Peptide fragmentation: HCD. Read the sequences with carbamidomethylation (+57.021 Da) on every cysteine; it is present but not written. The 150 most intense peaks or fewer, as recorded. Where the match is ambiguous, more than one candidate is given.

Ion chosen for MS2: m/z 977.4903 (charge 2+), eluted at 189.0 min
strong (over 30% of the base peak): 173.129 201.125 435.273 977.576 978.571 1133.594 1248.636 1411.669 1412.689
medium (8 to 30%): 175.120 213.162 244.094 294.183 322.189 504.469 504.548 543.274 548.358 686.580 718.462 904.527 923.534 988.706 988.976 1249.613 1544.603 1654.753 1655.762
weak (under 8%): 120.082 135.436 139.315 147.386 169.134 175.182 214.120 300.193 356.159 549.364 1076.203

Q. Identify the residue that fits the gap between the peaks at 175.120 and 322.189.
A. They sit 147.069 apart, and that matches phenylalanine (F) (residue mass 147.068).

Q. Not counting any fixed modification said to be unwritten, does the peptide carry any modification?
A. No, none.

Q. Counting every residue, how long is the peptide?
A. Its length is 17 residues.

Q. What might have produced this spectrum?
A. SLVNEYDDNGEGIILFR (99%)

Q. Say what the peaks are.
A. 175.120 is y1; 322.189 is y2; 435.273 is y3; 548.358 is y4; 718.462 is y6; 904.527 is y8; 1133.594 is y10; 1248.636 is y11; 1411.669 is y12; 1654.753 is y14; 201.125 is b2; 300.193 is b3; 543.274 is b5; 173.129 is a2; 213.162 is int(LV); 214.120 is int(VN); 244.094 is int(NE); 120.082 is Imm-F; 549.364 is y4 isotope; 1655.762 is y14 isotope

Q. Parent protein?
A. Protein disulfide-isomerase A3 (PDIA3, P30101), residues 191 to 207.

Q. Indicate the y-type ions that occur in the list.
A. y1, y2, y3, y4, y6, y8, y10, y11, y12 and y14.